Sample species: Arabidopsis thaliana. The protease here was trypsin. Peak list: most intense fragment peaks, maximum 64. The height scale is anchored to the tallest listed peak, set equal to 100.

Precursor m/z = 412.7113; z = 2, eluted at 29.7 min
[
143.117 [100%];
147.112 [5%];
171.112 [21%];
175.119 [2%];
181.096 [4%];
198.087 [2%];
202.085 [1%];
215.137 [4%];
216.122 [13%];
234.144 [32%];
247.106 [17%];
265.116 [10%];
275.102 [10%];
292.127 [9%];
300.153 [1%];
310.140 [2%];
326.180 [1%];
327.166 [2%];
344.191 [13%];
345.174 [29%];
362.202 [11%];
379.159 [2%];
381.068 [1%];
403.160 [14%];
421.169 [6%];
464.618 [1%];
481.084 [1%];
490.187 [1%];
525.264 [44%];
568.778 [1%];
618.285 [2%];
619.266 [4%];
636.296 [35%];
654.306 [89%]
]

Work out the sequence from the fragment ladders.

Precursor (2+) at m/z 412.7113: neutral mass 823.408 Da.

y series, C-terminal end first, starting from the mass of water plus a proton (19.018):
y1 147.112: +128.094 = K
y2 234.144: +87.032 = S
y3 362.202: +128.058 = Q
y4 525.264: +163.062 = Y
y5 654.306: +129.042 = E
From the end of the y ladder to the whole peptide (MH+): 170.11 = a gap that could be A + V, or G + L/I

b fragments, read from the N-terminus, starting with one proton (1.007):
b2 171.112: +170.105 = a gap that could be A + V, or G + L/I
b3 300.153: +129.041 = E

Putting the steps together: <170.105>EYQSK. This is not a full sequence.

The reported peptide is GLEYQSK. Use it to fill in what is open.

170.105 = GL (calculated 170.106)
The peptide's calculated mass is 823.408 Da.

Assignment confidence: 0.99
Identified fragments: 143.117 [a(2)], 147.112 [y(1)], 171.112 [b(2)], 234.144 [y(2)], 292.127 [int. YQ], 300.153 [b(3)], 344.191 [y(3)-H2O], 345.174 [y(3)-NH3], 362.202 [y(3)], 379.159 [int. YQS], 403.160 [int. EYQ-H2O], 421.169 [int. EYQ], 525.264 [y(4)], 636.296 [y(5)-H2O], 654.306 [y(5)]